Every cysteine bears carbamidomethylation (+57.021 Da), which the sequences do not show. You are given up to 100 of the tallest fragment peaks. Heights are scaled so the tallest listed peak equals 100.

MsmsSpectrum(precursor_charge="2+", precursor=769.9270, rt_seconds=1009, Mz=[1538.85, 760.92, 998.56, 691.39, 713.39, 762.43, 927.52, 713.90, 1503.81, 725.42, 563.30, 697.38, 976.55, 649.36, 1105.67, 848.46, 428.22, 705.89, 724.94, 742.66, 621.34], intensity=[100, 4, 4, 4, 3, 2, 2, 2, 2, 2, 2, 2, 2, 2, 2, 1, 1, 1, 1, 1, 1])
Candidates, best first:
- LQGEIAHVKKQCK (firm)
Chemical formula: C66H115N21O19S; Monoisotopic mass: 1537.8399 Da; Error: -0.3 ppm; Protein match: Keratin, type II cytoskeletal 2 epidermal (KRT2, P35908); Protein positions: 406-418; Species: Homo sapiens; Observed mass: 1537.839 Da; Order not shown by the fragments: G3-E4, H7-V8, K10-K13
Peak labels: 563.30 y4, 691.39 y5, 927.52 y7, 998.56 y8, 649.36 y11 2+, 713.39 y12 2+, 428.22 b4, 848.46 b8, 976.55 b9, 760.92 parent-H2O 2+, 1538.85 parent

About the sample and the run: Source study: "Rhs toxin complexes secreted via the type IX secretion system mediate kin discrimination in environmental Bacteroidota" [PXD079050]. Species sampled: Chryseobacterium nematophagum. The sample: material: culture supernatant (secreted proteins); time: overnight culture; extract: TCA precipitation. Proteins were proteolysed with trypsin. Data were collected on timsTOF HT.